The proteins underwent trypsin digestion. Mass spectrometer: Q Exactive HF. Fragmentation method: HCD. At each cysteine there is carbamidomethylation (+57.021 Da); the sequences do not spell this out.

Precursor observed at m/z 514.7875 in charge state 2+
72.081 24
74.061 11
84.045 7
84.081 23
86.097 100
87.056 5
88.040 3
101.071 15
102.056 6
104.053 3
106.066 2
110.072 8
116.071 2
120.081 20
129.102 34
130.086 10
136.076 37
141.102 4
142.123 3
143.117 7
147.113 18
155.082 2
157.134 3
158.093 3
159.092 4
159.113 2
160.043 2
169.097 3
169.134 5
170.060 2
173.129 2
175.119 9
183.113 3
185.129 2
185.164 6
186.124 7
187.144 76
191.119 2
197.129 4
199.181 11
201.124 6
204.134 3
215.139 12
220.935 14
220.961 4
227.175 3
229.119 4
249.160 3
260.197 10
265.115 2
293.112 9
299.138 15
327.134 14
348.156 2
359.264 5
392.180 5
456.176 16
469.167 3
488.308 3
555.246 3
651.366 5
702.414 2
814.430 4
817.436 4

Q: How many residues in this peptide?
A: A total of 8 residues.

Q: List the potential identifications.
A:
* TLYYEVLK [secure, 99%]

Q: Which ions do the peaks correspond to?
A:
m/z 86.097: imm. L/I
m/z 187.144: a(2)
m/z 136.076: imm. Y
m/z 129.102: y(1)-H2O
m/z 72.081: imm. V
m/z 84.081: imm. K-NH3
m/z 147.113: y(1)
m/z 456.176: int(YYE)
m/z 299.138: int(YY-CO)
m/z 327.134: int(YY)
m/z 215.139: b(2)
m/z 74.061: a(1)
m/z 130.086: y(1)-NH3
m/z 260.197: y(2)
m/z 293.112: int(YE)
m/z 84.045: imm. E-H2O
m/z 201.124: int(EV-CO)
m/z 102.056: imm. E
m/z 392.180: int(YEV)
m/z 359.264: y(3)
m/z 651.366: y(5)
m/z 814.430: y(6)
m/z 229.119: int(EV)
m/z 197.129: b(2)-H2O
m/z 555.246: int(YYEV)
m/z 488.308: y(4)